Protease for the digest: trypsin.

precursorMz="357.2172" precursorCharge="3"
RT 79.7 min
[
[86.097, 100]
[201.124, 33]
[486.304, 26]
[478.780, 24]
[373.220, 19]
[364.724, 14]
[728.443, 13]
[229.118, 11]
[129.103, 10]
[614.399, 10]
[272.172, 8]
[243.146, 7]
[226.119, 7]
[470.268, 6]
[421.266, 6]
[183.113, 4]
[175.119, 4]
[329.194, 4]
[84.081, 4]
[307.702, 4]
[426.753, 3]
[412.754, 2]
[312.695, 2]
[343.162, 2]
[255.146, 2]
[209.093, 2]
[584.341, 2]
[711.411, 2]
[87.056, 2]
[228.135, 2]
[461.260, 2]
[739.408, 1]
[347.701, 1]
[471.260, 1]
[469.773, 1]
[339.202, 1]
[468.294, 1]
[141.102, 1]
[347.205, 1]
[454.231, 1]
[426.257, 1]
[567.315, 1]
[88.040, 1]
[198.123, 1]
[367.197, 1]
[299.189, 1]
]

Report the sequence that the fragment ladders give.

Precursor: m/z 357.2172; charge: 3+; neutral mass: 1068.630 Da.

Reading from the C-terminal end, the y series starts at water plus a proton (19.018):
y1 175.119: +156.101 = R
y2 272.172: +97.053 = P
y3 373.220: +101.048 = T
y4 486.304: +113.084 = L/I
y5 614.399: +128.095 = K
y6 728.443: +114.044 = N
Interval from the last y ion to the full peptide (MH+): 341.19 = a gap of unknown composition

b ladder (N-terminus first), start = proton (1.007):
b2 229.118: +228.111 = tentatively D + L/I, or E + V, or M + P, order unknown
b(n) 584.341: +355.223 = a gap of unknown composition

Across the two ladders, b 229.118 to the complement of y 728.443: 113.08 = L/I

Together the steps give <228.111>LNKLTPR, with each open stretch written as its mass. Any L could be I.

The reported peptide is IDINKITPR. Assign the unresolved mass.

228.111: ID, 228.111 by calculation
Whole peptide: calculated 1068.629 Da, measured 1068.630.

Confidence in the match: 0.99
Peak annotations: 175.119 [y1], 272.172 [y2], 373.220 [y3], 486.304 [y4], 614.399 [y5], 307.702 [y5^2], 728.443 [y6], 364.724 [y6^2], 421.266 [y7^2], 478.780 [y8^2], 229.118 [b2], 584.341 [b5], 255.146 [y2-NH3], 468.294 [y4-H2O], 299.189 [y5-NH3^2], 711.411 [y6-NH3], 412.754 [y7-NH3^2], 469.773 [y8-H2O^2], 470.268 [y8-NH3^2], 567.315 [b5-NH3], 201.124 [a2], 228.135 [int(IN)], 243.146 [int(NK)], 343.162 [int(DIN)], 471.260 [int(DINK)], 84.081 [immonium K-NH3], 86.097 [immonium L/I], 87.056 [immonium N], 88.040 [immonium D]